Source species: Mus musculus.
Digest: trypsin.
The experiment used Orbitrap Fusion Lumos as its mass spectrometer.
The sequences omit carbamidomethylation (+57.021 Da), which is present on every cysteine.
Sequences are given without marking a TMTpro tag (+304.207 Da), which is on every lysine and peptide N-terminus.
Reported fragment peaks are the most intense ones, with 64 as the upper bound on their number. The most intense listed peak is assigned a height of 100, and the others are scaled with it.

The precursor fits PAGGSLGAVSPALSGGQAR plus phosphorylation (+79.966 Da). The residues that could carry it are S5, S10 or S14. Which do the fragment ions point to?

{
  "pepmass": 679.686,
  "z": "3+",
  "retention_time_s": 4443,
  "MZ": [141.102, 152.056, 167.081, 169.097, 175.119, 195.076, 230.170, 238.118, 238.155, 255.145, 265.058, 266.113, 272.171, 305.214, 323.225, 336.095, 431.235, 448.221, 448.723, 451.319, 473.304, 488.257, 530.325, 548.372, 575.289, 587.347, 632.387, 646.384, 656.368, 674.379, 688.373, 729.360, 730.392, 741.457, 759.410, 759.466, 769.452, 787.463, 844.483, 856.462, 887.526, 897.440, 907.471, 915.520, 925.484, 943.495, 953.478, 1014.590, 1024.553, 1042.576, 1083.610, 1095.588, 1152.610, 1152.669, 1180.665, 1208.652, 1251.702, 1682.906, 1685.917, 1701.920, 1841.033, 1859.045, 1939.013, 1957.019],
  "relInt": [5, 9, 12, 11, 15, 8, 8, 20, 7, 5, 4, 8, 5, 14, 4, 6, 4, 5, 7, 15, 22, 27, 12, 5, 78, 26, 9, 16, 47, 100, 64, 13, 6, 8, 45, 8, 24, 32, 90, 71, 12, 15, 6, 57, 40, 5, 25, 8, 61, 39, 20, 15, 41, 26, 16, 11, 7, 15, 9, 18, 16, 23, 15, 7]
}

site: S10 | peptide: PAGGSLGAVS[+79.9663]PALSGGQAR. The site that agrees with y6 at 575.289, y7 at 688.373 and y9 at 856.462 is S10 and not S14. A fit to b5 at 674.379, b7 at 844.483 and b8 at 915.520 is obtained with S10 and not with S5.

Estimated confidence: firm, 99%
Assigned peaks: {"141.102": "internal PA-CO", "169.097": "internal PA", "175.119": "y1", "265.058": "internal S[+79.9663]P", "305.214": "cleaved tag", "336.095": "internal S[+79.9663]PA", "431.235": "y4", "473.304": "b2", "488.257": "y5", "530.325": "b3", "575.289": "y6", "587.347": "b4", "646.384": "a5", "656.368": "b5-H2O", "674.379": "b5", "688.373": "y7", "759.410": "y8", "759.466": "a6", "769.452": "b6-H2O", "787.463": "b6", "844.483": "b7", "856.462": "y9", "887.526": "a8", "915.520": "b8", "925.484": "y10-H3PO4", "1014.590": "b9", "1024.553": "y11-H3PO4", "1083.610": "b10-H3PO4", "1095.588": "y12-H3PO4", "1152.610": "y13-H3PO4", "1180.665": "b11-H3PO4", "1251.702": "b12-H3PO4"}